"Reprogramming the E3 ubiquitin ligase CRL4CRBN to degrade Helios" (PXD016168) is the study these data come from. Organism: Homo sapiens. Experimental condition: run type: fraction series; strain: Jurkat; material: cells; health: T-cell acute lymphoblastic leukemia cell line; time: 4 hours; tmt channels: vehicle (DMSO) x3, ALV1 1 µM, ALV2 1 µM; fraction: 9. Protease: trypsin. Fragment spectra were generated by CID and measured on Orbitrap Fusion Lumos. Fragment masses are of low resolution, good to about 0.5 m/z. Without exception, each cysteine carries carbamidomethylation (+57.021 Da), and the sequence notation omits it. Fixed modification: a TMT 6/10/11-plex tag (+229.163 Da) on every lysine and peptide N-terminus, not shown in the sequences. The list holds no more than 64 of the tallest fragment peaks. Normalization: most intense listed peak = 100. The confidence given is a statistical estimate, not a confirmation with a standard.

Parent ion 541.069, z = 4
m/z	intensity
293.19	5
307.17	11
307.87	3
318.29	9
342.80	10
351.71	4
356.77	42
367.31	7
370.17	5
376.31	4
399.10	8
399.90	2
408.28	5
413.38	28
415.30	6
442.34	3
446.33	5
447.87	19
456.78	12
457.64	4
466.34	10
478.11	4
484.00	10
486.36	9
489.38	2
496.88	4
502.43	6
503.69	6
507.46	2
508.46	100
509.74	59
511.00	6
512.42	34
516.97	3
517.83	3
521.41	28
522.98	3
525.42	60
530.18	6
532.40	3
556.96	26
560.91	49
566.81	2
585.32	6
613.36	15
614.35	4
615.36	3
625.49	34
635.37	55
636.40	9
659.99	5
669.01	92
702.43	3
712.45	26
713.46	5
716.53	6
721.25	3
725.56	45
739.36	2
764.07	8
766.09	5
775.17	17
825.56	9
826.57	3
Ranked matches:
1. HVFVLSEAGKPIYSR	confident
Modified residues: only the fixed ones
Molecular formula: C95[13C]8H163N23[15N]2O25
Matched intensity: 72%
Cleavages seen: 9 of 14
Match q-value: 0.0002
Neutral mass: 2160.247 Da
Residues whose order the peaks leave open: G9-K10, P11-R15
Fragment annotation:
307.17,b3(2+)
318.29,y5(2+)
356.77,b4(2+)
367.31,b1
413.38,b5(2+)
456.78,b6(2+)
466.34,b2
484.00,y11(3+)
509.74,b10(3+)
512.42,b7-18(2+)
521.41,b7(2+)
525.42,y7(2+)
556.96,b8(2+)
560.91,y8(2+)
613.36,b3
614.35,b3 M+1
625.49,y9(2+)
635.37,y5
636.40,y5 M+1
669.01,y10(2+)
712.45,b4
713.46,b4 M+1
725.56,y11(2+)
764.07,b10(2+)
775.17,y12(2+)
825.56,b5
826.57,b5 M+1